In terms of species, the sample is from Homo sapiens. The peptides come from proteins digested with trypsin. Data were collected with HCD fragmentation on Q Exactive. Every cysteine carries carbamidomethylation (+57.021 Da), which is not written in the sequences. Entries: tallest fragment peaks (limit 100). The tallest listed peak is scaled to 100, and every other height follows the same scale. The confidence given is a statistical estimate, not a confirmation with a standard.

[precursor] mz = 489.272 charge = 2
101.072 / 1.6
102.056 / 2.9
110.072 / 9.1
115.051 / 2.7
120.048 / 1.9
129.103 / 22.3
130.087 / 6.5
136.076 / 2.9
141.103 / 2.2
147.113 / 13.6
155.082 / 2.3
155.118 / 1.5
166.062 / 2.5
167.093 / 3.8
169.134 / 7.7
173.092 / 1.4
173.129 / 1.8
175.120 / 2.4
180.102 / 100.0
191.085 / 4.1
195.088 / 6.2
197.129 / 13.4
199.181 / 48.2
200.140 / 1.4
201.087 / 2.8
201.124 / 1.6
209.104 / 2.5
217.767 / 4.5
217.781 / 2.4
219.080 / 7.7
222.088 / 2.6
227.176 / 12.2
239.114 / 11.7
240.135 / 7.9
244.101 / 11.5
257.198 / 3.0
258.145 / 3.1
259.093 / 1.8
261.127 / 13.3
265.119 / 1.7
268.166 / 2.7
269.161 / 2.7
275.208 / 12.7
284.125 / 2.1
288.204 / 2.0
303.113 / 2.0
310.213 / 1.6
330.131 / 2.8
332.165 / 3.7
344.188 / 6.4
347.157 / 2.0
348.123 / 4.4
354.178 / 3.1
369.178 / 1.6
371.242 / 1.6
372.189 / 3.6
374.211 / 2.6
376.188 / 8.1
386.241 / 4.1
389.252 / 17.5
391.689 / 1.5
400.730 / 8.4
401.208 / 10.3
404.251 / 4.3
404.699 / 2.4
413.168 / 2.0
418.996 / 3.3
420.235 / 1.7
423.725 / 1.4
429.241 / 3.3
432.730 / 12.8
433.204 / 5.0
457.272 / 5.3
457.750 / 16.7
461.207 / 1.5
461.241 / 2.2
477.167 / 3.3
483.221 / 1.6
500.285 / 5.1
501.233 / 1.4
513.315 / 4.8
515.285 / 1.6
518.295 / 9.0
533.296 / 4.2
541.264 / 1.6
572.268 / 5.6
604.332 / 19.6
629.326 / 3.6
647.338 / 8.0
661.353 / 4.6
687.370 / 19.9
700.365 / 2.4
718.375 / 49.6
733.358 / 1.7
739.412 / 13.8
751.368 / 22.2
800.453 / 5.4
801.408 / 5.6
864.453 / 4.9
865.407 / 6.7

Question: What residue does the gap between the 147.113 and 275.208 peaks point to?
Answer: Observed difference: 128.095. Matching residue: lysine (K). Residue mass: 128.095.

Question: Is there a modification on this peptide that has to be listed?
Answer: Yes. Modification(s): oxidation on M3.

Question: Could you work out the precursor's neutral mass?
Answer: First m/z − 1.00728, then × 2: 976.529 Da.

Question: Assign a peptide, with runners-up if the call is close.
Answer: LLM[+15.9949]AEEKK [fairly high]; LIM[+15.9949]AEEKK [very low]

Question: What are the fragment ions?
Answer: {"199.181": "a_2", "129.103": "y_1-H2O", "751.368": "y_6", "687.370": "y_6-CH4SO", "604.332": "y_5", "147.113": "y_1", "432.730": "y_7^2+", "275.208": "y_2", "227.176": "b_2", "400.730": "y_7-CH4SO^2+", "376.188": "y_6^2+", "130.087": "y_1-NH3", "344.188": "y_6-CH4SO^2+", "800.453": "y_7-CH4SO", "457.272": "prec-CH4SO^2+", "864.453": "y_7", "348.123": "int M[+15.9949]AE", "404.251": "y_3", "533.296": "y_4", "386.241": "y_3-H2O", "332.165": "int LM[+15.9949]A", "477.167": "int M[+15.9949]AEE", "258.145": "y_4-H2O^2+", "257.198": "y_2-H2O", "102.056": "imm E", "330.131": "int AEE", "374.211": "b_3", "733.358": "y_6-H2O", "310.213": "b_3-CH4SO", "515.285": "y_4-H2O", "461.207": "int LM[+15.9949]AE", "423.725": "y_7-H2O^2+"}